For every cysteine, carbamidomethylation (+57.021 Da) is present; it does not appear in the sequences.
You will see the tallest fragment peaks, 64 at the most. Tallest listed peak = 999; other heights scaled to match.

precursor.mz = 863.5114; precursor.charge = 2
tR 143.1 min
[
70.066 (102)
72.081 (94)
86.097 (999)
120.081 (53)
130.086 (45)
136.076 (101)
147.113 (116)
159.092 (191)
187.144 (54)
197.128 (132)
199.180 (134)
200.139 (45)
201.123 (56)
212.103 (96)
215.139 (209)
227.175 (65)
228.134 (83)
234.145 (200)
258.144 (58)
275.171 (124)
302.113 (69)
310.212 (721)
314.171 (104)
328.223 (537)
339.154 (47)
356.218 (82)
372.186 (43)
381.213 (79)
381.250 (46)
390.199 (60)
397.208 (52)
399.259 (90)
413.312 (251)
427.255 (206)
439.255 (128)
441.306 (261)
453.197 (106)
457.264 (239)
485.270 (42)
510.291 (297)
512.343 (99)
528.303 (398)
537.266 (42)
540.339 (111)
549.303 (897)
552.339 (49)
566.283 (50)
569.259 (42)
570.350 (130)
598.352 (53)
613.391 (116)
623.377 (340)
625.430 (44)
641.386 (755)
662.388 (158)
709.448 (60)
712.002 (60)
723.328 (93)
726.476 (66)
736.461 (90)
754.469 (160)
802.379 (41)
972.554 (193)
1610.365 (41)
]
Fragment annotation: 147.113: y1+, 234.145: y2+, 381.213: y3+, 549.303: y5+, 662.388: y6+, 972.554: y9+, 215.139: b2+, 328.223: b3+, 441.306: b4+, 570.350: b5+, 641.386: b6+, 754.469: b7+, 130.086: y1-NH3+, 197.128: b2-H2O+, 310.212: b3-H2O+, 552.339: b5-H2O+, 623.377: b6-H2O+, 736.461: b7-H2O+, 187.144: a2+, 413.312: a4+, 613.391: a6+, 726.476: a7+, 199.180: internal LI-CO, 212.103: internal PN, 227.175: internal LI, 314.171: internal IEA, 356.218: internal LIE, 381.250: internal VLPA, 427.255: internal LIEA, 457.264: internal TLIE, 70.066: immonium P, 72.081: immonium V, 86.097: immonium L/I, 120.081: immonium F
Peptide call: ITLIEALPNVLPAFSK, almost certain
Modifications: none; Theoretical neutral mass: 1725.0077 Da; Error: +0.3 ppm; Matched intensity: 74%; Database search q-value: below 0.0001; Protein match: NADH:ubiquinone reductase (non-electrogenic) (CNAG_00788, J9VK13); Measured neutral mass: 1725.008 Da; Order not fixed by the main ion series: I1-T2, P8-V10, P12-A13

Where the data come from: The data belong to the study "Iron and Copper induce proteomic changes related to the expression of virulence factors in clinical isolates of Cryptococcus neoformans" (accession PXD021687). This sample is of Cryptococcus neoformans VNI origin. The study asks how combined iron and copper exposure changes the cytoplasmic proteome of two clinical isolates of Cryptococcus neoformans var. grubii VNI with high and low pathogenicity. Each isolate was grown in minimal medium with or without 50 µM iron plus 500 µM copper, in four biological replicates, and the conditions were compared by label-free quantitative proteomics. Digestion protease: trypsin. The mass spectrometer was Q Exactive HF.